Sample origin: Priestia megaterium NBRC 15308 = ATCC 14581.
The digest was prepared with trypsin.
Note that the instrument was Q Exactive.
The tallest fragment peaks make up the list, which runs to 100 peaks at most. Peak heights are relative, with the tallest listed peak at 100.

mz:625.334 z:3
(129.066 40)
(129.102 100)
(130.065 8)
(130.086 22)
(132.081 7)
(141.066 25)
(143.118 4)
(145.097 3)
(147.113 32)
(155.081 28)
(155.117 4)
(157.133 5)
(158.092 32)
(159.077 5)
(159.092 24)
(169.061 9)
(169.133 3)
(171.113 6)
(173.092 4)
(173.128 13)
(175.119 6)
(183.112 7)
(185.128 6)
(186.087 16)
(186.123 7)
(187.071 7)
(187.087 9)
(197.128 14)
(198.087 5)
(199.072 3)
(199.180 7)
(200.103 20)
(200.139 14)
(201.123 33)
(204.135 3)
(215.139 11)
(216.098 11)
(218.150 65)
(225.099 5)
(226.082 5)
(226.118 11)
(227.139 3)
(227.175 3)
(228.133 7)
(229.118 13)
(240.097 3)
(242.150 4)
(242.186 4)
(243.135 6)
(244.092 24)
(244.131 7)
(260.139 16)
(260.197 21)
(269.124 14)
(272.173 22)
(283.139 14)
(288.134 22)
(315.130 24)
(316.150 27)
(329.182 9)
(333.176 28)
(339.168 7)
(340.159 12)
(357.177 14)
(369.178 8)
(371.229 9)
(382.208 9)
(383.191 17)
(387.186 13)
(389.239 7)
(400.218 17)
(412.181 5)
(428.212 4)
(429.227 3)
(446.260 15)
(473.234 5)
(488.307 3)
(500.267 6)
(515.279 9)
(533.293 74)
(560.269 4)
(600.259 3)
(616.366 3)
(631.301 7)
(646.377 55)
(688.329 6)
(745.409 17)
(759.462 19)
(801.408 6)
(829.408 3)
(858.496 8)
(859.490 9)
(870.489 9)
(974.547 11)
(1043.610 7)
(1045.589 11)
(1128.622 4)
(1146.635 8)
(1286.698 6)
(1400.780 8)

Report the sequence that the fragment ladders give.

The precursor has m/z 625.334 and charge 3+, which gives a neutral mass of 1872.980 Da.

In the y series, reading runs from the C-terminus and begins at water plus a proton (19.018):
y1 147.113: +128.095 = K
y2 218.150: +71.037 = A
y3 333.176: +115.026 = D
y4 446.260: +113.084 = L/I
y5 533.293: +87.033 = S
y6 646.377: +113.084 = L/I
y7 759.462: +113.085 = L/I
y9 974.547: +215.085 = a gap that fits N + T, or Q + S (order open)
y10 1045.589: +71.042 = A
y11 1146.635: +101.046 = T
Subtract the last y ion from the whole peptide (MH+): 727.35 = an unassigned stretch

b-ion series, N-terminus onward, starting at 1.007 (a proton):
b(n) 129.066: +128.059 = a gap that fits Q, or A + G (order open)
b(n) 200.103: +71.037 = A
b(n) 315.130: +115.027 = D
b(n) 428.212: +113.082 = L/I
b(n) 600.259: +172.047 = a gap that fits D + G (order open)
b(n) 829.408: +229.149 = a gap that fits K + T (order open)

The complement of y 1146.635 lies 128.10 from b 600.259: K

That gives [128.059 Da]ADL[172.047 Da]KTA[215.085 Da]LLSLDAK; these steps do not settle the rest. Read L as L or I.

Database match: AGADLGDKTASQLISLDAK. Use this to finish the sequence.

Gap 128.059 -> AG (128.059)
Gap 172.047 -> GD (172.048)
Gap 215.085 -> SQ (215.091)
The peptide's calculated mass is 1872.979 Da.

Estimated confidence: 0.99
Peak annotations:
- 147.113: y1
- 218.150: y2
- 333.176: y3
- 446.260: y4
- 533.293: y5
- 646.377: y6
- 759.462: y7
- 974.547: y9
- 1045.589: y10
- 1146.635: y11
- 129.066: b2
- 200.103: b3
- 315.130: b4
- 428.212: b5
- 600.259: b7
- 829.408: b9
- 129.102: y1-H2O
- 130.086: y1-NH3
- 200.139: y2-H2O
- 201.123: y2-NH3
- 316.150: y3-NH3
- 515.279: y5-H2O
- 371.229: y7-H2O(2+)
- 870.489: y8-NH3
- 1128.622: y11-H2O
- 400.218: a5
- 801.408: a9
- 244.092: int. GAD
- 329.182: int. SQL
- 357.177: int. GADL
- 387.186: int. SLDA